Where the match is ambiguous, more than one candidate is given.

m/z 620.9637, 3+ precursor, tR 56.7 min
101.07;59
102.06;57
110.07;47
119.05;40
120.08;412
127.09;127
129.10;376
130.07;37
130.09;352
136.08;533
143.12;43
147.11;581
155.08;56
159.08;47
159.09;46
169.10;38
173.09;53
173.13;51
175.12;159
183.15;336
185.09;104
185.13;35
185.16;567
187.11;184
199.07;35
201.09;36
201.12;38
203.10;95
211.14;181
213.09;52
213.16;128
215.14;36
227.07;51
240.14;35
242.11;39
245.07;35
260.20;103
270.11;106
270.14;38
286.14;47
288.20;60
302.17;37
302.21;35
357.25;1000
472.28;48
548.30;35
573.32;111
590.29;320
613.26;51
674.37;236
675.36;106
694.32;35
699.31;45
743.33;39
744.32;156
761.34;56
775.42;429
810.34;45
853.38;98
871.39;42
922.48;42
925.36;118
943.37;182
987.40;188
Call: IVGTFDSQDVTTTDPIK and an aluminium ion in place of three protons (+23.958 Da), position not fixed by the fragments (90%)
Protein: Uncharacterized protein (PTTT1_LOCUS23007, A0A8J9S702); Protein positions: 38-54; Organism: Phaeodactylum tricornutum
What each peak is:
101.07;59 [imm Q]
102.06;57 [none]
110.07;47 [none]
119.05;40 [none]
120.08;412 [imm F]
127.09;127 [none]
129.10;376 [y1-H2O]
130.07;37 [none]
130.09;352 [y1-NH3]
136.08;533 [none]
143.12;43 [none]
147.11;581 [y1]
155.08;56 [none]
159.08;47 [int GT]
159.09;46 [none]
169.10;38 [none]
173.09;53 [none]
173.13;51 [int VT-CO]
175.12;159 [none]
183.15;336 [int PI-CO]
185.09;104 [int DP-CO]
185.13;35 [none]
185.16;567 [a2]
187.11;184 [none]
199.07;35 [none]
201.09;36 [none]
201.12;38 [int VT]
203.10;95 [int TT]
211.14;181 [int PI]
213.09;52 [int DP]
213.16;128 [b2]
215.14;36 [none]
227.07;51 [none]
240.14;35 [none]
242.11;39 [none]
245.07;35 [none]
260.20;103 [y2]
270.11;106 [none]
270.14;38 [none]
286.14;47 [none]
288.20;60 [none]
302.17;37 [none]
302.21;35 [none]
357.25;1000 [y3]
472.28;48 [y4]
548.30;35 [none]
573.32;111 [y5]
590.29;320 [none]
613.26;51 [none]
674.37;236 [y6]
675.36;106 [none]
694.32;35 [none]
699.31;45 [none]
743.33;39 [none]
744.32;156 [none]
761.34;56 [none]
775.42;429 [y7]
810.34;45 [none]
853.38;98 [none]
871.39;42 [none]
922.48;42 [none]
925.36;118 [none]
943.37;182 [none]
987.40;188 [b9]

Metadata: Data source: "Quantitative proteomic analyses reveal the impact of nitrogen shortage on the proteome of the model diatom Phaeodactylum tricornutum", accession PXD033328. Sample from Phaeodactylum tricornutum. The sample: strain: Pt1 CCMP2561; material: cells; time: 7 days. Proteolysis was carried out with trypsin. Acquisition: HCD on Q Exactive HF.